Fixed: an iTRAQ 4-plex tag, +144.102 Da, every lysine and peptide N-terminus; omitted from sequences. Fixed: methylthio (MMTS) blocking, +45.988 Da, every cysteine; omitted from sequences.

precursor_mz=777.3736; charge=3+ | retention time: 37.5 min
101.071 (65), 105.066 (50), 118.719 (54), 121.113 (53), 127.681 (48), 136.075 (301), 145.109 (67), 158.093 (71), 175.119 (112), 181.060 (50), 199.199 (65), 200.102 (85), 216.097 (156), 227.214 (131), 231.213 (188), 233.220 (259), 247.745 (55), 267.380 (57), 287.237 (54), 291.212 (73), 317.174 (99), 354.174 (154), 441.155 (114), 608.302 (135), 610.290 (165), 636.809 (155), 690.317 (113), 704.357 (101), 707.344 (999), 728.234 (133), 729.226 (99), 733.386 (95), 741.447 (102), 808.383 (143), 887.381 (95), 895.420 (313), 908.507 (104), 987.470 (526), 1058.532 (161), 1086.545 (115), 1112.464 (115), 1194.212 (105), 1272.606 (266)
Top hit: TLRPEPCVEGYSTPGGYSAR
Estimated confidence: high
Modified residues: only the fixed ones | Molecular formula: C97[13C]3H156N27[15N]O32S2 | Calculated mass: 2329.0953 Da | Matched intensity: 58% | Bond coverage: 10 of 19 | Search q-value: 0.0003 | Residues whose order the peaks leave open: T1-E5, P6-C7, G15-A19
Fragment assignments: immonium Y 136.075; tag ion 145.109; y1-NH3 158.093; y1 175.119; y7²⁺ 354.174; b9²⁺ 608.302; y6 610.290; b10²⁺ 636.809; y7-NH3 690.317; y7 707.344; b5 741.447; y8 808.383; y9 895.420; b7 987.470; b8 1086.545; b10 1272.606

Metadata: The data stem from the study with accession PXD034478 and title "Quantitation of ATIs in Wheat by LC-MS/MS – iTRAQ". Organisms in this study: Triticum aestivum and Triticum turgidum subsp. durum. Flour extracted with 50% 1-propanol/Tris/DTT (total extractable protein), acetone precipitation, trypsin digestion, iTRAQ 4-plex labelling, high-pH RP fractionation into 12 fractions, nanoLC on PepMap C18 with Q Exactive HF DDA. Recorded for this sample: material: wholemeal flour (grain); extract: total extractable protein (50% 1-propanol, Tris-HCl, DTT), tryptic peptides; itraq mix: control cultivar (114, 116) and ATI-silenced line (115, 117). The protein sample was treated with trypsin for digestion. Measurements were performed with Q Exactive HF as the instrument.